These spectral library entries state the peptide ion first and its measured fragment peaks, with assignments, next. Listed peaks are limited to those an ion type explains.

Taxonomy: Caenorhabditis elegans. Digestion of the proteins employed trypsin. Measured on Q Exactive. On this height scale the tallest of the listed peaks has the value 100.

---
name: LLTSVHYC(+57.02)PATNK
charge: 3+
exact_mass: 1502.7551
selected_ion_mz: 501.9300
peak_mz: [110.072, 129.102, 136.076, 147.113, 199.181, 227.174, 261.155, 270.143, 362.202, 495.729, 530.297, 639.302, 686.833, 690.320, 695.837, 853.385, 990.434]
relInt: [47, 99, 27, 30, 100, 22, 17, 8, 7, 45, 26, 50, 13, 15, 17, 29, 8]
ann: ["H immonium", "y1-H2O", "Y immonium", "y1", "a2", "b2", "y2", "int PAT", "y3", "y8^2", "y5", "y11^2", "y12-H2O^2", "y6", "y12^2", "y7", "y8"]
Assignment confidence: 0.90